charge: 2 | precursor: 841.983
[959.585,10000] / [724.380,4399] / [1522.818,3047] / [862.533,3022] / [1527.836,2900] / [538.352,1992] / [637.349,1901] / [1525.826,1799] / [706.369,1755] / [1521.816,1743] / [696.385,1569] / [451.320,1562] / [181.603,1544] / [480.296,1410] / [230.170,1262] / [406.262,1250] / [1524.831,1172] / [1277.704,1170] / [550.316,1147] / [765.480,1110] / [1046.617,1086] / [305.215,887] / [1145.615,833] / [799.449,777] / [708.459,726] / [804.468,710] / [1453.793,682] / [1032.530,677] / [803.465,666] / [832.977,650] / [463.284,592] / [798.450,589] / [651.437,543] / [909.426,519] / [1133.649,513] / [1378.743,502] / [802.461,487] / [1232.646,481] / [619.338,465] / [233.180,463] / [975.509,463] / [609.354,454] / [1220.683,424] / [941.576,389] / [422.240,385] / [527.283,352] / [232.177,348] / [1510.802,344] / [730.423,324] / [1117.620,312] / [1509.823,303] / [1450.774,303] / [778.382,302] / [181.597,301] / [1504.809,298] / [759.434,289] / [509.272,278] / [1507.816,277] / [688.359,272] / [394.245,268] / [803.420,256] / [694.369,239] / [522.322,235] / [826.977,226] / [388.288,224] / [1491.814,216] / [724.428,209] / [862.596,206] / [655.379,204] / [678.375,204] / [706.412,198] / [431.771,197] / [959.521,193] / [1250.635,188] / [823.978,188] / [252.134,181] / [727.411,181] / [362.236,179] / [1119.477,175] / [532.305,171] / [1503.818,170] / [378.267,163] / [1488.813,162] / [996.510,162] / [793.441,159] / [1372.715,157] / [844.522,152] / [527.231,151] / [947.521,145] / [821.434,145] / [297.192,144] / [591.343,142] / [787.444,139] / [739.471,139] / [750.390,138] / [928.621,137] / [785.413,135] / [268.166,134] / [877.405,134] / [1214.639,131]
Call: [+304.2071]-TGSSSPPGGLSK[+304.2071]
Confidence: almost certain
Could also be: none
Modified residues: a TMTpro tag on the N-terminus and a TMTpro tag on K12; Elemental formula: C60[13C]14H125N15[15N]4O24; Matched intensity: 61%; Bond coverage: 11 of 11; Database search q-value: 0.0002; Protein match: Paxillin (Pxn, Q8VI36); Location: 318-329; Organism: Mus musculus; Precursor neutral mass: 1681.951 Da; Residues whose order the peaks leave open: none
Explained peaks:
y(1): 451.32
y(2): 538.35
y(3): 651.44
y(4): 708.46
y(5): 765.48
y(6): 862.53
y(6)^2+: 431.77
y(7): 959.59
y(7)^2+: 480.30
y(8): 1046.62
y(9): 1133.65
y(10): 1220.68
y(11): 1277.70
b(1): 406.26
b(2): 463.28
b(3): 550.32
b(4): 637.35
b(5): 724.38
b(6): 821.43
b(8): 975.51
b(9): 1032.53
b(10): 1145.62
b(11): 1232.65
y(6)-18: 844.52
y(7)-18: 941.58
b(3)-18: 532.31
b(4)-18: 619.34
b(5)-18: 706.37
b(6)-18: 803.42
b(11)-18: 1214.64
a(1): 378.27
a(3): 522.32
a(4): 609.35
a(5): 696.39
a(6): 793.44
a(10): 1117.62
parent-18^2+: 832.98
internal-PPG: 252.13
internal-PPGGL: 422.24
internal-PPGGLS: 509.27
whole tag: 305.22

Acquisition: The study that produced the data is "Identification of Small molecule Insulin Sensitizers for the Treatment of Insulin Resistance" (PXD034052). Species sampled: Mus musculus. The study develops a luminescence-based high-throughput assay for GLUT4 translocation and identifies a small-molecule insulin sensitizer that acts through Unc119 proteins, independently of PPAR. Proteomics samples were TMTpro 16-plex labelled, pooled and fractionated, so each run holds a mix of conditions. Recorded for this sample: multiplex: pooled TMTpro-16plex channels of mixed experimental conditions. The protein sample was treated with trypsin for digestion. Acquisition: HCD on Orbitrap Eclipse.